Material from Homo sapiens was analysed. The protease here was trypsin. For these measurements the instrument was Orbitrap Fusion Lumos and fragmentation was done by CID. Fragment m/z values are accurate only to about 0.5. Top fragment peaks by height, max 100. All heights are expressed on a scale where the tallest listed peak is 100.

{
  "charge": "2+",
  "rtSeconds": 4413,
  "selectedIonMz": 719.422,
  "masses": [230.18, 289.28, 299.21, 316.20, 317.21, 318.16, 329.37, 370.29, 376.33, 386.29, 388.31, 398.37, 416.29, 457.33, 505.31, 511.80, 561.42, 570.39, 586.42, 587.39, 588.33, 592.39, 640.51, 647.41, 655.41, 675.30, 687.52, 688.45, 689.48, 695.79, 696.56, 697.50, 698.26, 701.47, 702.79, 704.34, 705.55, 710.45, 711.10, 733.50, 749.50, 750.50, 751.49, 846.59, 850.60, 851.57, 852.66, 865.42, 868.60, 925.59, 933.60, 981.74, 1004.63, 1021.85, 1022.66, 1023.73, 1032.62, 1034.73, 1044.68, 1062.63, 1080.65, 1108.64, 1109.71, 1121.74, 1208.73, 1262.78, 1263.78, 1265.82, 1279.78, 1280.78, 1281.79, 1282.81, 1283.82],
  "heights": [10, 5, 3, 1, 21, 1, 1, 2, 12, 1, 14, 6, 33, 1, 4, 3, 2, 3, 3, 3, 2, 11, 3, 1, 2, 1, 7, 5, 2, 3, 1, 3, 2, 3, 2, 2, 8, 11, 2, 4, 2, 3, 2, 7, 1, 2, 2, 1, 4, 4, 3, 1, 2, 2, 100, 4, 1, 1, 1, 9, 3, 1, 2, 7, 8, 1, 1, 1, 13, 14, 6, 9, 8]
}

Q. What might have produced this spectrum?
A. [TMT6plex]-SVPGYLSEK[TMT6plex], probability 99%

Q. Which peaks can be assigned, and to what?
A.
* 289.28 = a1
* 317.21 = b1
* 376.33 = y1
* 388.31 = a2
* 398.37 = b2-H2O
* 416.29 = b2
* 505.31 = y2
* 511.80 = y7^2
* 561.42 = y8^2
* 570.39 = b4
* 592.39 = y3
* 687.52 = y4-H2O
* 705.55 = y4
* 710.45 = precursor-H2O^2
* 733.50 = b5
* 846.59 = b6
* 851.57 = y5-NH3
* 868.60 = y5
* 925.59 = y6
* 933.60 = b7
* 1022.66 = y7
* 1023.73 = y7 isotope
* 1062.63 = b8
* 1121.74 = y8

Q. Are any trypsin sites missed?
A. No, none.